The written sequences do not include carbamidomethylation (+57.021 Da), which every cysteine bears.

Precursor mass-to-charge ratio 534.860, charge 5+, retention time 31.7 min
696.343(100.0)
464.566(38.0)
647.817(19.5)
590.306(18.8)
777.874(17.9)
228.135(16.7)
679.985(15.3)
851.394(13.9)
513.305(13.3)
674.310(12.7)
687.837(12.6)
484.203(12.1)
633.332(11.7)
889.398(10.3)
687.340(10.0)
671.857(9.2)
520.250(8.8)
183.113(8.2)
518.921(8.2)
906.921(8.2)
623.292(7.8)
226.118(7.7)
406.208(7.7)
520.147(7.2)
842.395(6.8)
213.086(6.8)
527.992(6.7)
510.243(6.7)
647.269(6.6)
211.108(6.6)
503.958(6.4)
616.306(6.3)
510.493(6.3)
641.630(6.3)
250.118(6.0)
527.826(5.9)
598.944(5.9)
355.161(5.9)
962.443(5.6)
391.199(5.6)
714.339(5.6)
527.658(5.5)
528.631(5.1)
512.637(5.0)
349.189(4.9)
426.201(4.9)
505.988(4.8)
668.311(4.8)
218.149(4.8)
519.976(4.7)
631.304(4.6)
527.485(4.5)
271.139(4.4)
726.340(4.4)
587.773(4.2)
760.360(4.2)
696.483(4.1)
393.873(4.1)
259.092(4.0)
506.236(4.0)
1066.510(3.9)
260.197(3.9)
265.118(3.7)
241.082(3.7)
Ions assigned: 218.149 (y2+ +AK), 349.189 (y3+ +M), 714.339 (y6+ +NNH), 851.394 (y7+ +H), 426.201 (y7++), 1066.510 (y9+ +SK), 590.306 (y10++ +L), 393.873 (y10+++), 647.817 (y11++ +D), 696.343 (y12++ +P), 464.566 (y12+++), 777.874 (y13++ +Y), 518.921 (y13+++), 842.395 (y14++ +E), 906.921 (y15++ +E), 679.985 (y17+++ +PQ), 228.135 (b2+ +LN), 391.199 (b3+ +Y), 633.332 (b4+ +K(+114.04)), 687.340 (y12-H2O++), 687.837 (y12-NH3++), 962.443 (y16-NH3++), 211.108 (b2-NH3+), 616.306 (b4-NH3+), 631.304 (b9-H2O++), 213.086 (int PD), 226.118 (int PQ), 241.082 (int EE-H2O), 259.092 (int EE), 355.161 (int PQE), 406.208 (int YK(+114.04)), 484.203 (int PQEE), 520.250 (int NYK(+114.04)), 647.269 (int PQEEY)
Peptide: LNYK(+114.04)PQEEYPDLSKHNNHMAK - 99%
Elemental formula: C116H176N34O37S
Theoretical neutral mass: 2669.2656 Da
Bond coverage: 14 of 20
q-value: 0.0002
Stretches of unproven order: L1-N2, P5-Q6, S13-K14, N16-H18, A20-K21

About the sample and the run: Organism of origin: Mus musculus. Recorded for this sample: material: tibialis anterior muscle (pooled); extract: diGly (K-ε-GG) ubiquitin remnant peptide enrichment. Digestion was done with trypsin. Spectra were recorded on Orbitrap Fusion Lumos using HCD fragmentation.